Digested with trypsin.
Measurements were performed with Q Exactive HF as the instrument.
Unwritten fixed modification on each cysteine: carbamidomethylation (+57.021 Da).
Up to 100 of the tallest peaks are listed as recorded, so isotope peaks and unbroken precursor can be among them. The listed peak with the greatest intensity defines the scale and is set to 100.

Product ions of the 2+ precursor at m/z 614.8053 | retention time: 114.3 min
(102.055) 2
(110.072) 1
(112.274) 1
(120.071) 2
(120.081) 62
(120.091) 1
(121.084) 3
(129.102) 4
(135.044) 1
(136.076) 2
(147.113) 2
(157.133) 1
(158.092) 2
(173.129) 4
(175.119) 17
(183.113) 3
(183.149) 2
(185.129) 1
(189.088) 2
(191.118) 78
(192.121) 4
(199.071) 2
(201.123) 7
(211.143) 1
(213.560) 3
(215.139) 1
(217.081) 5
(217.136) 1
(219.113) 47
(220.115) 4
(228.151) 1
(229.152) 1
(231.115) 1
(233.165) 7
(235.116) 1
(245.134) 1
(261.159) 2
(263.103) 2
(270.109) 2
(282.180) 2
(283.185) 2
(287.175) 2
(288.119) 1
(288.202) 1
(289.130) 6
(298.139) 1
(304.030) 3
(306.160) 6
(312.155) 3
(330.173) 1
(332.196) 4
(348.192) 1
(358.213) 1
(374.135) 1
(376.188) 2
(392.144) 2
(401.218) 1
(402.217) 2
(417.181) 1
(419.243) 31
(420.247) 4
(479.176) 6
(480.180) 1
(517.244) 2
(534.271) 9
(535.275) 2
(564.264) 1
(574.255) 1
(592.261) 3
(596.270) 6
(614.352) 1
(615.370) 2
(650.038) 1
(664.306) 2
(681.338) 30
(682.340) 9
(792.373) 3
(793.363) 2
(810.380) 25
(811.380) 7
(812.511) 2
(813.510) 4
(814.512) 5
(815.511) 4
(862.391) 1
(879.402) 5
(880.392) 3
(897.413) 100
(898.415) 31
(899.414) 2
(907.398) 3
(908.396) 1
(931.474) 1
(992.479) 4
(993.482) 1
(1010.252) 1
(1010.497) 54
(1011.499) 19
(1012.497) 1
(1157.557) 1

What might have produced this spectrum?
{"AFLSEFDIMR": "very strong, 99%"}

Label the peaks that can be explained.
immonium E 102.055; immonium F 120.081; immonium F 13C 121.084; y1-NH3 158.092; internal-LS-CO 173.129; y1 175.119; internal-LS-H2O 183.113; internal-SE-CO 189.088; a2 191.118; a2 13C 192.121; internal-SE-H2O 199.071; internal-LS 201.123; internal-SE 217.081; internal-IM-CO 217.136; b2 219.113; b2 13C 220.115; internal-FL-CO 233.165; internal-IM 245.134; internal-FL 261.159; internal-FD 263.103; y2-NH3 289.130; y2 306.160; b3 332.196; internal-FLS 348.192; internal-EFD-H2O 374.135; internal-FDI 376.188; internal-EFD 392.144; b4-H2O 401.218; y3-NH3 402.217; y3 419.243; y3 13C 420.247; internal-SEFD 479.176; internal-SEFD 13C 480.180; y4-NH3 517.244; y4 534.271; y4 13C 535.275; y5-NH3 664.306; y5 681.338; y5 13C 682.340; y6-H2O 792.373; y7-H2O 879.402; y7-NH3 880.392; y7 897.413; y7 13C 898.415; y7 13C2 899.414; y8-H2O 992.479; y8-H2O 13C 993.482; y8 1010.497; y8 13C 1011.499; y8 13C2 1012.497; y9 1157.557

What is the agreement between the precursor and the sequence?
From the calculated m/z, 614.8052, an error of +0.2 ppm follows.

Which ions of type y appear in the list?
y1, y2, y3, y4, y5, y7, y8 and y9.